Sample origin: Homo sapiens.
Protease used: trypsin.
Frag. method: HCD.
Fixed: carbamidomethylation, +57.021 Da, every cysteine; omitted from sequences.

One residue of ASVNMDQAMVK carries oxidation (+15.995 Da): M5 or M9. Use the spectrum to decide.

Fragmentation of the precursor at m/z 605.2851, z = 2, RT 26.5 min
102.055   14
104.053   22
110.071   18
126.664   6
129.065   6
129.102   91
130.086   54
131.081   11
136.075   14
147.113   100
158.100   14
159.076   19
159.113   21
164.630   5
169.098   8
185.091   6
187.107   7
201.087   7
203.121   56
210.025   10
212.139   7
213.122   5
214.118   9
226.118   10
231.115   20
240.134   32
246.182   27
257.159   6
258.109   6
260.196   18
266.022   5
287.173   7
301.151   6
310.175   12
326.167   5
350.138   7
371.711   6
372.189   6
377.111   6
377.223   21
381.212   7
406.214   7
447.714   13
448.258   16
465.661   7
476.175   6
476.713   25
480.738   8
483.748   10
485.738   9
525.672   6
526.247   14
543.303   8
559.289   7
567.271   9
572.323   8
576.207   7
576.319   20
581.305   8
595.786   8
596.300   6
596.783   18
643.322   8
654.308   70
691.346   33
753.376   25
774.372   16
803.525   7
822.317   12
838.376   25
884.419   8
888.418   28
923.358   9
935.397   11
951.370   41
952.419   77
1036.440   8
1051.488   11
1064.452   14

The peptide is ASVNM[Oxidation]DQAMVK; the site is M5. Take y3 at 377.223, y5 at 576.319 and y6 at 691.346: this evidence fits M5 and not M9.

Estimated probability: 0.99
Interpreted peaks: 104.053 -> M immonium | 129.102 -> y1-H2O | 130.086 -> y1-NH3 | 131.081 -> a2 | 147.113 -> y1 | 159.076 -> b2 | 240.134 -> b3-H2O | 246.182 -> y2 | 301.151 -> internal SVN | 372.189 -> b4 | 377.111 -> internal NM[Oxidation]D | 377.223 -> y3 | 448.258 -> y4 | 476.713 -> y8 2+ | 526.247 -> y9 2+ | 559.289 -> y5-NH3 | 576.319 -> y5 | 691.346 -> y6 | 838.376 -> y7 | 888.418 -> y8-CH4SO | 935.397 -> y8-NH3 | 952.419 -> y8 | 1051.488 -> y9